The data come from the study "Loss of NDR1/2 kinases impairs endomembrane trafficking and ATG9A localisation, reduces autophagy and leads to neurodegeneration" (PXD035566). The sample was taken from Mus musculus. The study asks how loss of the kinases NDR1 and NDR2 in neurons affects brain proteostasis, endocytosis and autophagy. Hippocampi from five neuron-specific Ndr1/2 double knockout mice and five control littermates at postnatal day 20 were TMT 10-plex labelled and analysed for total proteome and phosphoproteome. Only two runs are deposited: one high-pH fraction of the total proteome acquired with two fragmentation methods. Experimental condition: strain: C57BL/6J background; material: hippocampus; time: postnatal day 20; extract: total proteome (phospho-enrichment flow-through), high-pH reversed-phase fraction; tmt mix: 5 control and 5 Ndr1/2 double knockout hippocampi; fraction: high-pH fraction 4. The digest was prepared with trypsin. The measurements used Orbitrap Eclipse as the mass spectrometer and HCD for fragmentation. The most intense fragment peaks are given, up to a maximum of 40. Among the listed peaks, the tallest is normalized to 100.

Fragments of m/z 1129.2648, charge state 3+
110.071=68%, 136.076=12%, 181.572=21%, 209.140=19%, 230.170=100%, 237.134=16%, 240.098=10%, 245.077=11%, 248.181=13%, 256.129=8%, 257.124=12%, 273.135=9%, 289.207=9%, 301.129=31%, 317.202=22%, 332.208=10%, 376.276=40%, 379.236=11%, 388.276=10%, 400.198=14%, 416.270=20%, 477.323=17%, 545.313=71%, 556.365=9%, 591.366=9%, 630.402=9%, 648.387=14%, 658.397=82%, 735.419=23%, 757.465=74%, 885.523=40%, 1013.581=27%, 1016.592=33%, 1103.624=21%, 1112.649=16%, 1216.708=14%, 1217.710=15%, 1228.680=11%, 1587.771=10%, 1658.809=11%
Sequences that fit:
* [+229.1629]-SVELVQQVDEDDAIYHVISPALSGNTK[+229.1629]	confident, 99%
Formula: C143[13C]8H243N35[15N]2O50 | Precursor mass error: -2.7 ppm | Explained intensity: 89% | Bond coverage: 16 of 26 | Species: Mus musculus | Observed mass: 3384.773 Da
Peak labels: 110.071 -> immonium H | 136.076 -> immonium Y | 209.140 -> internal HV-CO | 230.170 -> cleaved tag | 237.134 -> internal HV | 245.077 -> internal DE | 256.129 -> internal SPA | 257.124 -> internal QQ | 273.135 -> internal YH-CO | 289.207 -> a(1) | 301.129 -> internal YH | 317.202 -> b(1) | 376.276 -> y(1) | 388.276 -> a(2) | 400.198 -> internal YHV | 416.270 -> b(2) | 477.323 -> y(2) | 545.313 -> b(3) | 591.366 -> y(3) | 630.402 -> a(4) | 648.387 -> y(4) | 658.397 -> b(4) | 735.419 -> y(5) | 757.465 -> b(5) | 885.523 -> b(6) | 1013.581 -> b(7) | 1016.592 -> y(8) | 1103.624 -> y(9) | 1112.649 -> b(8) | 1216.708 -> y(10) | 1217.710 -> y(10) M+1